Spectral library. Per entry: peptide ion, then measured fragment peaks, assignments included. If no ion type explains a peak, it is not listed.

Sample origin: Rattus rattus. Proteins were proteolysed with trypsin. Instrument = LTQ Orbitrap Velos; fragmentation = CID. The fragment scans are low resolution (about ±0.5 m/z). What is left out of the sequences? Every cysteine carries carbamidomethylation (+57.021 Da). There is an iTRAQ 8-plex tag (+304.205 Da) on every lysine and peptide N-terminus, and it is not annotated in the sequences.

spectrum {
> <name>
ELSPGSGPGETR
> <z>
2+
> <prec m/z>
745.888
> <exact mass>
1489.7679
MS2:
276.24: 18% "y2" / 434.36: 54% "b1" / 547.34: 30% "b2" / 616.44: 34% "b3-H2O or y6"
634.45: 40% "b3" / 635.52: 17% "b3 isotope" / 857.52: 100% "y9" / 858.52: 22% "y9 isotope"
944.53: 57% "y10" / 945.61: 17% "y10 isotope" / 1057.62: 54% "y11" / 1058.60: 23% "y11 isotope"
1215.65: 19% "b10"
}
Match confidence: 0.99

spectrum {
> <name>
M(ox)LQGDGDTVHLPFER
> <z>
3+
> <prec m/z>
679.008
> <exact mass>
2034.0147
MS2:
399.88: 13% "y6^2+" / 451.33: 19% "y3" / 548.23: 100% "y4" / 549.34: 13% "y4 isotope"
565.41: 14% "b2" / 586.01: 19% "y10^2+" / 643.54: 17% "y11^2+" / 687.89: 15% "b10^2+"
744.70: 11% "b11^2+" / 750.57: 7% "b4" / 792.60: 9% "y14^2+" / 798.50: 50% "y6"
865.53: 20% "b5" / 1037.51: 7% "b7" / 1237.58: 8% "b9"
}
Match confidence: 0.99

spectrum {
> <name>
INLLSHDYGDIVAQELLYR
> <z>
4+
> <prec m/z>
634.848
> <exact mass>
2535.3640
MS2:
321.29: 2% "y2-NH3" / 338.26: 43% "y2" / 411.41: 5% "y6^2+" / 447.01: 9% "y7^2+"
451.31: 43% "y3" / 452.34: 11% "y3 isotope" / 496.50: 4% "y8^2+" / 549.19: 16% "b7^2+"
564.37: 45% "y4" / 565.35: 12% "y4 isotope" / 675.41: 2% "y5-H2O" / 693.46: 38% "y5"
694.42: 12% "y5 isotope" / 717.06: 31% "b10^2+" / 773.67: 100% "b11^2+" / 804.44: 3% "y6-NH3"
821.59: 29% "y6" / 823.18: 95% "b12^2+" / 858.70: 30% "b13^2+" / 875.60: 3% "y7-NH3"
876.49: 2% "y7-NH3 isotope" / 892.59: 19% "y7" / 893.59: 7% "y7 isotope" / 987.35: 29% "b15^2+"
991.65: 2% "y8" / 1043.75: 5% "b16^2+"
}
Match confidence: 0.99